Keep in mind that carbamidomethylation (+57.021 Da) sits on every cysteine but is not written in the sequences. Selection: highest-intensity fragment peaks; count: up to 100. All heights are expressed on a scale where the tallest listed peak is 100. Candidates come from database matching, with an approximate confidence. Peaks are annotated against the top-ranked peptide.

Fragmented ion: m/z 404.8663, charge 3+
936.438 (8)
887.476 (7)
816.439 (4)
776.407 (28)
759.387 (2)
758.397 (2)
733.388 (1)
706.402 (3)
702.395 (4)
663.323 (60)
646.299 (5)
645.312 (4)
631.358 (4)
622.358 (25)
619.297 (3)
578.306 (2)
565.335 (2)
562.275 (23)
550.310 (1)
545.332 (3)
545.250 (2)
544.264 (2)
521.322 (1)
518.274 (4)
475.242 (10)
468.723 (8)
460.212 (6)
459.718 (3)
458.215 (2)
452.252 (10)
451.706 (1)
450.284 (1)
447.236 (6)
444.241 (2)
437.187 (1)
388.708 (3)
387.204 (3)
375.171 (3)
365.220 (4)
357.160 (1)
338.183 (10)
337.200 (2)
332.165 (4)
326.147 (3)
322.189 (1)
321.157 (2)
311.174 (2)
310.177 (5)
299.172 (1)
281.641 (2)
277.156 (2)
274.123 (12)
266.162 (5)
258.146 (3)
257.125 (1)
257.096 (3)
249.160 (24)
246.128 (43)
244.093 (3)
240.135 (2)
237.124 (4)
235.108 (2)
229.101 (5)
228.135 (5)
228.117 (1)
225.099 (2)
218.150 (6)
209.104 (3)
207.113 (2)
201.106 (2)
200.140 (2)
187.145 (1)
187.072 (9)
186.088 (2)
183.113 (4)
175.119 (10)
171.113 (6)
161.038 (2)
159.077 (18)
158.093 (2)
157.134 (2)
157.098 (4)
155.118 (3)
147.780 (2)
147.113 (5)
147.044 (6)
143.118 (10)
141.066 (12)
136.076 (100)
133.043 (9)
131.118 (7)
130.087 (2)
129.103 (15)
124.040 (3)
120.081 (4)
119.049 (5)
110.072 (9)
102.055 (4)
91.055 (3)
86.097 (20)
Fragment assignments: 175.119 (y1), 338.183 (y2), 475.242 (y3), 562.275 (y4), 281.641 (y4 2+), 663.323 (y5), 332.165 (y5 2+), 776.407 (y6), 388.708 (y6 2+), 936.438 (y7), 468.723 (y7 2+), 277.156 (b2), 437.187 (b3), 158.093 (y1-NH3), 321.157 (y2-NH3), 458.215 (y3-NH3), 544.264 (y4-H2O), 545.250 (y4-NH3), 645.312 (y5-H2O), 646.299 (y5-NH3), 758.397 (y6-H2O), 759.387 (y6-NH3), 459.718 (y7-H2O 2+), 460.212 (y7-NH3 2+), 249.160 (a2), 225.099 (internal-SH), 246.128 (internal-LC-CO), 274.123 (internal-LC), 326.147 (internal-TSH), 357.160 (internal-CLT-H2O), 375.171 (internal-CLT), 387.204 (internal-LCL), 86.097 (Imm-L/I), 110.072 (Imm-H), 133.043 (Imm-C(cam)), 136.076 (Imm-Y)
Likeliest peptide: YLCLTSHYR (confidence 99%)
Molecular formula: C54H81N15O15S; Precursor mass error: +1.1 ppm; Explained intensity: 60%; Precursor neutral mass: 1211.577 Da; Order not fixed by the main ion series: Y1-L2

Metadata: The sample was prepared from Borreliella burgdorferi. The sample: run type: fraction series; strain: B31-5A4; extract: total proteome, high pH reversed-phase fractionation; fraction: fraction 11.